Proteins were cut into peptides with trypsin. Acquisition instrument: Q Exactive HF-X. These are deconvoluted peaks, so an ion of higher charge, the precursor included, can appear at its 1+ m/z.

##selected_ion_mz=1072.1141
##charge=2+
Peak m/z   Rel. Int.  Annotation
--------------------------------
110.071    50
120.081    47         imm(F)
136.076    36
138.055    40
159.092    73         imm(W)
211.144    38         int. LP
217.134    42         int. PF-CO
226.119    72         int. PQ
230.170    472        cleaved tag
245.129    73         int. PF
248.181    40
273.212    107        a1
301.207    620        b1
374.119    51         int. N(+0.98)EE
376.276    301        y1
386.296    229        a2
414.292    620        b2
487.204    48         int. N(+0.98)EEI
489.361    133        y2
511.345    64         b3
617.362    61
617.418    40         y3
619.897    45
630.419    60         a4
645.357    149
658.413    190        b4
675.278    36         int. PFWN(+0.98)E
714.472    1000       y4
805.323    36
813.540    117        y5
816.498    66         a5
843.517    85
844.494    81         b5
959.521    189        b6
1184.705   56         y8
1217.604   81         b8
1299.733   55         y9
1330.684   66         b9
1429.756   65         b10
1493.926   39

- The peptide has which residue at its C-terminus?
  Lysine, K.

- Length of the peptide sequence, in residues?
  Its length is 14 residues.

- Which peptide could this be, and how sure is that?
  (+229.16)-ALPFWN(+0.98)EEIVPQIK(+229.16) - 99%

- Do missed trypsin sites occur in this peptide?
  It has none.

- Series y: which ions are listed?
  y1, y2, y3, y4, y5, y8 and y9.